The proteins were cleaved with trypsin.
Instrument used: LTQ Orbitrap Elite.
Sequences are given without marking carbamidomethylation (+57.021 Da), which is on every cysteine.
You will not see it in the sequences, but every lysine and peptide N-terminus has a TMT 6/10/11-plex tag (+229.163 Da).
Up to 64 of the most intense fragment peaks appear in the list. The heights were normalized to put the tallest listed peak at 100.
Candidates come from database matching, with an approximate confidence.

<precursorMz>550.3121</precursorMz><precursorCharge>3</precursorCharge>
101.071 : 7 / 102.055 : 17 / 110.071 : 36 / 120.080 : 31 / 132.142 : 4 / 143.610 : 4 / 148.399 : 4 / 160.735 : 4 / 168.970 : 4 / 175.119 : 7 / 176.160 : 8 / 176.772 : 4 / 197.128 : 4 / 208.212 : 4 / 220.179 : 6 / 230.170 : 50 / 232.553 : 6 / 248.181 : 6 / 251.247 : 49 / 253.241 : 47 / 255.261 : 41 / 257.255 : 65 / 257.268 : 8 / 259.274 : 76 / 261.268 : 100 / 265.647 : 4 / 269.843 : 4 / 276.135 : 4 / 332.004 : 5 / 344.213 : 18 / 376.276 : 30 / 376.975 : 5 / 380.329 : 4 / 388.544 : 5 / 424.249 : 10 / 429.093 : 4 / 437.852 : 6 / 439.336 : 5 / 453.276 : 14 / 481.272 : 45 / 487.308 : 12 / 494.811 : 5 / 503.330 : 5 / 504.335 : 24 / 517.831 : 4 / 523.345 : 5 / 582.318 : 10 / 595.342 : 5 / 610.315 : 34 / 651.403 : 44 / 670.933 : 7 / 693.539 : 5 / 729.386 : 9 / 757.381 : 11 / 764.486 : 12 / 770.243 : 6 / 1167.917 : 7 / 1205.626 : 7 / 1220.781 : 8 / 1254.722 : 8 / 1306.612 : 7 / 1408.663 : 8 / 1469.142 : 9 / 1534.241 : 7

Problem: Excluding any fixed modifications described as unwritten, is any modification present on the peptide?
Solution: The answer is no.

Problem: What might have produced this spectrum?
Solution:
- GGHEFQIFQK, probability 0.99

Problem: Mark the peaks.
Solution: immonium Q (101.071) | immonium E (102.055) | immonium H (110.071) | immonium F (120.080) | cleaved tag (230.170) | b2 (344.213) | y1 (376.276) | a3 (453.276) | b3 (481.272) | y2-NH3 (487.308) | y2 (504.335) | a4 (582.318) | b4 (610.315) | y3 (651.403) | a5 (729.386) | b5 (757.381) | y4 (764.486)

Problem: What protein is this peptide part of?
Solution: 3-phosphoinositide-dependent protein kinase 1 (MGAL_10B078445, A0A8B6HLU0), residues 233 to 242.

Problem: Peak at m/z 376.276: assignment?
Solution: The peak at m/z 376.276 comes from y1, that is, the last residue (K), charge 1+.

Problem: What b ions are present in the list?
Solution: b2, b3, b4 and b5.